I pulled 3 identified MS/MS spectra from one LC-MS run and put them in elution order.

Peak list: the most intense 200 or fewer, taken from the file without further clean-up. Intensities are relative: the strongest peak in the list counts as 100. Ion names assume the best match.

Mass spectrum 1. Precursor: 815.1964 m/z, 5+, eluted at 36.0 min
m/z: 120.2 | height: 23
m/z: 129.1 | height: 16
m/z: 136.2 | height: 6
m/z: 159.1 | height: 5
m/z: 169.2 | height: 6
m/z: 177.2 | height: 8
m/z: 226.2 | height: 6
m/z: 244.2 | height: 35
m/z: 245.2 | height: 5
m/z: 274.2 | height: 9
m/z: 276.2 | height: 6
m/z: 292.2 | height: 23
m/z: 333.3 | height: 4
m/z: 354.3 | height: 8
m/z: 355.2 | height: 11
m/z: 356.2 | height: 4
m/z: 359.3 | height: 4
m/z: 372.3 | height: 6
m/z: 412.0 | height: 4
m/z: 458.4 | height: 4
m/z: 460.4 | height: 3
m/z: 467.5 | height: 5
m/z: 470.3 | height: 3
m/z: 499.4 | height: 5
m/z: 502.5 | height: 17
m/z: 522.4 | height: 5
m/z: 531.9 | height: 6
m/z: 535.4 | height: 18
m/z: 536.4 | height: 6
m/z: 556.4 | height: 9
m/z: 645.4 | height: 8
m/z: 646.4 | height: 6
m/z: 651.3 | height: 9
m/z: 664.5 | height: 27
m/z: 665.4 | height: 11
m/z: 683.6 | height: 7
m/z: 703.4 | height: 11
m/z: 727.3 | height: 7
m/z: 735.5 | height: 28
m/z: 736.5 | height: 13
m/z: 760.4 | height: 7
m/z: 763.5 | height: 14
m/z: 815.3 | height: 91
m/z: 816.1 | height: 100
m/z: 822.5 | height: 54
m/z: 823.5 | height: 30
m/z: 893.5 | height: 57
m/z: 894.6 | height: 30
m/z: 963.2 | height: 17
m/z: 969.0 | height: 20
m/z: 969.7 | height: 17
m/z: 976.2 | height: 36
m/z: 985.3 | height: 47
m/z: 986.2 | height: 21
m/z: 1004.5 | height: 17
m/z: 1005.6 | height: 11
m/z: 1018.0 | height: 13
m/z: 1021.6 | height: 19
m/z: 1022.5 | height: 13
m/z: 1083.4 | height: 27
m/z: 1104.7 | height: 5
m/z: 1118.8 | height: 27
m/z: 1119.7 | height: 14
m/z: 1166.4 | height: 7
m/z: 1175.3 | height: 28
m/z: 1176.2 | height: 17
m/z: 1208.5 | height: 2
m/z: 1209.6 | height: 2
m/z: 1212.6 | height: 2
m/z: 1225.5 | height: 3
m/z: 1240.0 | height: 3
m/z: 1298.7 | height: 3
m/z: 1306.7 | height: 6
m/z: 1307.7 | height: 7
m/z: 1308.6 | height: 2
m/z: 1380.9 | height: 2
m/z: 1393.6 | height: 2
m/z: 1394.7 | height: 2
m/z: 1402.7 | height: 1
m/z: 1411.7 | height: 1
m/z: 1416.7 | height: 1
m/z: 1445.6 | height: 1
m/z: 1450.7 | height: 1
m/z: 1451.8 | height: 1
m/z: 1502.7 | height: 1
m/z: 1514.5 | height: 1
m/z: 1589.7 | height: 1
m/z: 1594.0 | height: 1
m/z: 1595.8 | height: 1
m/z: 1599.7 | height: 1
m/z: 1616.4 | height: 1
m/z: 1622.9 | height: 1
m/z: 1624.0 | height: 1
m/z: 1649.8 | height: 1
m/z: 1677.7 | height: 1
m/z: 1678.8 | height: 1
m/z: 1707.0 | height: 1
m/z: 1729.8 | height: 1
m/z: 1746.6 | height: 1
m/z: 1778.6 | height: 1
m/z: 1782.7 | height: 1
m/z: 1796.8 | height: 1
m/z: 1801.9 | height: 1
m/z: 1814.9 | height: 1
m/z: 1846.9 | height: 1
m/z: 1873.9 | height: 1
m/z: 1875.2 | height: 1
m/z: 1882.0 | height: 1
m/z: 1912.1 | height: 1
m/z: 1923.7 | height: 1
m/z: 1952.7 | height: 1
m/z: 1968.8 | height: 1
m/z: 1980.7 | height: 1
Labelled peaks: 244.2 [y2 +PK], 372.3 [y3 +Q], 535.4 [y4 +Y], 735.5 [y6 +AE], 822.5 [y7 +S], 412.0 [y7^2], 893.5 [y8 +A], 1021.6 [y9 +Q], 1225.5 [y11 +GF], 1595.8 [y15], 760.4 [y22^3], 292.2 [b3 +GPH], 763.5 [b8], 467.5 [b10^2 +GL], 531.9 [b11^2 +E], 1306.7 [b13 +ED], 1393.6 [b14 +S], 1450.7 [b15 +G], 1882.0 [b19], 985.3 [b20^2 +S], 1083.4 [b22^2 +PV], 1118.8 [b23^2 +A], 1175.3 [b24^2 +L], 969.0 [b30^3], 1018.0 [b31^3 +F], 129.1 [y1-H2O], 226.2 [y2-H2O], 354.3 [y3-H2O], 355.2 [y3-NH3], 359.3 [y6-H2O^2], 274.2 [b3-H2O], 458.4 [b5-H2O], 976.2 [b20-H2O^2], 1166.4 [b24-H2O^2], 664.5 [y5 or b7], 1004.5 [y9-NH3 or y29^3], 120.2 [imm(F)], 136.2 [imm(Y)], 536.4 [y4+i], 736.5 [y6+i], 823.5 [y7+i], 894.6 [y8+i], 1022.5 [y9+i], 1394.7 [b14+i], 1451.8 [b15+i]
Rank 1: GPHPSSTVGLEEDSGKESSSPVALKGQGQGFQASAEYQPK
Match confidence: near certain, 99%
PTMs: none
Chemical formula: C174H271N49O64
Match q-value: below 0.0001
Residues whose order the peaks leave open: G1-H3, P4-V8, G9-L10, E12-D13, K16-S18, P21-V22, G26-Q29, A35-E36, P39-K40

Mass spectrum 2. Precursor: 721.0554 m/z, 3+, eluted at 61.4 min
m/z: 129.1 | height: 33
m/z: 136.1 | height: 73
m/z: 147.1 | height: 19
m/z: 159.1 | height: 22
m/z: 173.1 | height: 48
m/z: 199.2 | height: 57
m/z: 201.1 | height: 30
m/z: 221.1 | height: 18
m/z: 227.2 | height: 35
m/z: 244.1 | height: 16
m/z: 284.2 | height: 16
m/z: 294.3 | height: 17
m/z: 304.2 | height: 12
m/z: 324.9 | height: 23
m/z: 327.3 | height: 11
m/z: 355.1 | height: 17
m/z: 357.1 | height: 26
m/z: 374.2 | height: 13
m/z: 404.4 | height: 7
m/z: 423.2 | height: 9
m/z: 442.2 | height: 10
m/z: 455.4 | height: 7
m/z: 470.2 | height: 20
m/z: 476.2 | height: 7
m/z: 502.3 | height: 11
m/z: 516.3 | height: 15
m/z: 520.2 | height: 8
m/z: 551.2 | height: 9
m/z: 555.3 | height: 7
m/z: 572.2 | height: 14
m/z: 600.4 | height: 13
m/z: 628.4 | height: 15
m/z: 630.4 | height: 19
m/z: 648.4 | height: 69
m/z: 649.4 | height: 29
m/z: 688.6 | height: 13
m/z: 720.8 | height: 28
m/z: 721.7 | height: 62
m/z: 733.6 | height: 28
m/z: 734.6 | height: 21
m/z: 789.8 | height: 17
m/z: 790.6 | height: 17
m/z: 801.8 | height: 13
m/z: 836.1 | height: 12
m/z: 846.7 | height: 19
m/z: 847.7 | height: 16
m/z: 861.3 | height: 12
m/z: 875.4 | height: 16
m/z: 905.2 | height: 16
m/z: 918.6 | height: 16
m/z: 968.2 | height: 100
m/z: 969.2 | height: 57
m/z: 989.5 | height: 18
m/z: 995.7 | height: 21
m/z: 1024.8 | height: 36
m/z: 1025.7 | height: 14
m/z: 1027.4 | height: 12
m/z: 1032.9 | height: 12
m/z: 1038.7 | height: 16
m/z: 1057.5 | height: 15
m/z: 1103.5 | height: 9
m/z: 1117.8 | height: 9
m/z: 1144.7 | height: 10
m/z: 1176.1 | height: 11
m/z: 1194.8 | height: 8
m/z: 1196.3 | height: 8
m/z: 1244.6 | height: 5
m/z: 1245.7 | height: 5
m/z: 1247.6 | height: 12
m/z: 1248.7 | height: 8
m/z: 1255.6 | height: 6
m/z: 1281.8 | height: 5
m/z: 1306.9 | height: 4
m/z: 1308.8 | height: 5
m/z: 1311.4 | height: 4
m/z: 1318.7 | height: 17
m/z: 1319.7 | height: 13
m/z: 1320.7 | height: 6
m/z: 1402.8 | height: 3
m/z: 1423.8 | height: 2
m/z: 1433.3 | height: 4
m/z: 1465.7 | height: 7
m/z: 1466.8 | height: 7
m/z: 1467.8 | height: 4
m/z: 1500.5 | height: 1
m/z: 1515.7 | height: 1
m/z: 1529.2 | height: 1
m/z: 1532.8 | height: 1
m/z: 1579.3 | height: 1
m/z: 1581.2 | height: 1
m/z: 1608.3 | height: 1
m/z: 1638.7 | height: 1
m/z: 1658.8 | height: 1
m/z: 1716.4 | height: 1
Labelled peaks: 147.1 [y1 +K], 374.2 [y3 +VK], 600.4 [y5 +PE], 1144.7 [y10], 1247.6 [y11 +C], 1318.7 [y12 +A], 1465.7 [y13 +F], 733.6 [y13^2], 789.8 [y14^2 +I], 846.7 [y15^2 +L], 968.2 [y18^2 +GAD], 1024.8 [y19^2 +L], 227.2 [b2 +IL], 284.2 [b3 +G], 355.1 [b4 +A], 470.2 [b5 +D], 1658.8 [b16], 129.1 [y1-H2O], 199.2 [a2], 327.3 [a4], 442.2 [a5], 555.3 [a6], 1248.7 [y11+i], 1319.7 [y12+i], 1466.8 [y13+i]
Rank 1: ILGADLIFACGETEKPEVKK
Match confidence: near certain, 99%
PTMs: none
Chemical formula: C97H161N23O30S
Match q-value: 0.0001
Residues whose order the peaks leave open: G11-K15, V18-K19

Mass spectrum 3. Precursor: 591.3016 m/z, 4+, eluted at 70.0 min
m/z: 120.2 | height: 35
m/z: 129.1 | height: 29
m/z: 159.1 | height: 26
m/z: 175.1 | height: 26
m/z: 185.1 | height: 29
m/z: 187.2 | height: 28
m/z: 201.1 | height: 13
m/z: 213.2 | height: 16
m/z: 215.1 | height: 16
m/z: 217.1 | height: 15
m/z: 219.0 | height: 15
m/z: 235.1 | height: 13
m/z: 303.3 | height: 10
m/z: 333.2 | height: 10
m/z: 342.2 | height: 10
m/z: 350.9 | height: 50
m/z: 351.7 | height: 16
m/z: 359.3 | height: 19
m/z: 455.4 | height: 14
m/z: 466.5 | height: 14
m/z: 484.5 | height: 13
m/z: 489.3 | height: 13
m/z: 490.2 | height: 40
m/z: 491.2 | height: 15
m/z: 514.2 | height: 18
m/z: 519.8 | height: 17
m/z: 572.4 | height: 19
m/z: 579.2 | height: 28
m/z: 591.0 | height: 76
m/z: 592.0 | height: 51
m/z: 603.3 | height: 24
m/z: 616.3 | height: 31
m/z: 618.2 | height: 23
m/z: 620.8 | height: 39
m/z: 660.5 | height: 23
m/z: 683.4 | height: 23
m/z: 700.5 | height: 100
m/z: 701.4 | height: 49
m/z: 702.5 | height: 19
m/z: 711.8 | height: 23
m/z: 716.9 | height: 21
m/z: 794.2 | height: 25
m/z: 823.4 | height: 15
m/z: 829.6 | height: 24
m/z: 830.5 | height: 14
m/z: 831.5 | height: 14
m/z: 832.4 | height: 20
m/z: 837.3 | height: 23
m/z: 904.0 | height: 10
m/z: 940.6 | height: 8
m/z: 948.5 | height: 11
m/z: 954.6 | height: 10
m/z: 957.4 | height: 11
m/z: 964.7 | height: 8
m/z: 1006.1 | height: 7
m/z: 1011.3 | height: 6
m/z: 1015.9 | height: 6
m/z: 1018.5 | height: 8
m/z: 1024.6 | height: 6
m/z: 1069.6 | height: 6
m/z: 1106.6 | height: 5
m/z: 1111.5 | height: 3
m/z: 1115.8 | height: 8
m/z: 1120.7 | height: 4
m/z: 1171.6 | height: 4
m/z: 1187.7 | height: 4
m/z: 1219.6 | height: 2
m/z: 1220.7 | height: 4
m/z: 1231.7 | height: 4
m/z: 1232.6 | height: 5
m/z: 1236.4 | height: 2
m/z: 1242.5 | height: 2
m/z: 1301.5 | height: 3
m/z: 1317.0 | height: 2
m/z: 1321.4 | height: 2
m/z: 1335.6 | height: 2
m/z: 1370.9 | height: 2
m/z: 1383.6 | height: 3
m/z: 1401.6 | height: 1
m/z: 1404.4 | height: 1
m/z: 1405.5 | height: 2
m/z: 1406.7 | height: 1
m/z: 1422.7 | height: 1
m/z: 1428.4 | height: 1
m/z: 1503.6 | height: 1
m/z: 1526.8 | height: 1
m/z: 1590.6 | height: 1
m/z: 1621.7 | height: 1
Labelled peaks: 175.1 [y1 +R], 359.3 [y3 +AL], 490.2 [y4 +M], 603.3 [y5 +L], 700.5 [y6 +P], 350.9 [y6^2], 829.6 [y7 +E], 957.4 [y8 +Q], 1069.6 [y18^2], 579.2 [b5], 455.4 [b8^2 +KDS], 1024.6 [b9 +D], 1171.6 [b10 +F], 1405.5 [b12 +SF], 342.2 [y3-NH3], 683.4 [y6-NH3], 620.8 [b11-H2O^2], 823.4 [b14-NH3^2 or b14-H2O^2], 120.2 [imm(F)], 491.2 [y4+i], 701.4 [y6+i], 830.5 [y7+i], 1406.7 [b12+i]
Rank 1: HSQLLKDSDFSFQEPLMALR
Match confidence: near certain, 99%
PTMs: none
Chemical formula: C105H164N28O32S
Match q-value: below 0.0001
Residues whose order the peaks leave open: H1-S2, Q3-L5, K6-S8, S11-F12, A18-L19

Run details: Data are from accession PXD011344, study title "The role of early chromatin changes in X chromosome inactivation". The sample was taken from Mus musculus. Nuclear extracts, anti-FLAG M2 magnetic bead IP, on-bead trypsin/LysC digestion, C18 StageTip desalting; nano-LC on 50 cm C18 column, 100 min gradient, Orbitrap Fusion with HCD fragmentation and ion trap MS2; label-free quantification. Recorded for this sample: strain: TX1072 female embryonic stem cell line or derived clone; material: embryonic stem cell nuclear extract; extract: anti-FLAG immunoprecipitation, on-bead digest. Proteolysis: trypsin. The measurements used Orbitrap Fusion as the mass spectrometer and HCD for fragmentation. The fragment scans are low resolution (about ±0.5 m/z).